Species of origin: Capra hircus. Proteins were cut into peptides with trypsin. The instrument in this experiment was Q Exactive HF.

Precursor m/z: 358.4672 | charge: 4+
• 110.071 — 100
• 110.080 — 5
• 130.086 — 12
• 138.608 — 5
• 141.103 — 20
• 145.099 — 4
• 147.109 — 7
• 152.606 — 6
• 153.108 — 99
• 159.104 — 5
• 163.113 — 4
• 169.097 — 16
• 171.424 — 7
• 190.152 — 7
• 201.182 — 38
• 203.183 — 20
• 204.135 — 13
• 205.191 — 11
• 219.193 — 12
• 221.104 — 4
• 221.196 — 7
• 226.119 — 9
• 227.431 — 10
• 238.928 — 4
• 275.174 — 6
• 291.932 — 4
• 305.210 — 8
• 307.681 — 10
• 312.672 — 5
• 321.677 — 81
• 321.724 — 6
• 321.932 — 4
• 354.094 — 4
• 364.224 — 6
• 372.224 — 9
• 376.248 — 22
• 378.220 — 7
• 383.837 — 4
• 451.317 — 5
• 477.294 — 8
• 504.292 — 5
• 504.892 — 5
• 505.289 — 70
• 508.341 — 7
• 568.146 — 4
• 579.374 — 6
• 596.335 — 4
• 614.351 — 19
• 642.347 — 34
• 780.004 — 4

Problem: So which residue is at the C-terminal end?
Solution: Lysine [K].

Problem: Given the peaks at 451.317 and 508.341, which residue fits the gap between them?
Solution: The spacing of 57.024 matches glycine (G), whose residue mass is 57.021.

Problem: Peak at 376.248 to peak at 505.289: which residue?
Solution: The peaks are 129.041 apart, matching glutamate (E) with residue mass 129.043.

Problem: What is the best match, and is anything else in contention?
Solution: (itraq8)-AEHIPAGK(itraq8)
Confidence: confident, 99%
Next best: none

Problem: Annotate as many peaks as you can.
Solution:
ion	m/z
H immonium	110.071
b3²⁺	321.677
b2	505.289
b3	642.347
b1	376.248
internal-PA-CO	141.103
a3	614.351
internal-PA	169.097
internal-PAG	226.119
a2	477.294
whole tag	305.210
y2	508.341
b4²⁺	378.220
y3	579.374
b3-H2O²⁺	312.672
y1	451.317

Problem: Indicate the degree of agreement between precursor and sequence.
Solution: From the calculated m/z, 358.4698, an error of -7.4 ppm follows.

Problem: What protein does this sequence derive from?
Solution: PDZ and LIM domain 5 (PDLIM5, A0A452DY60), residues 413 to 420 (shared; other genes: 1).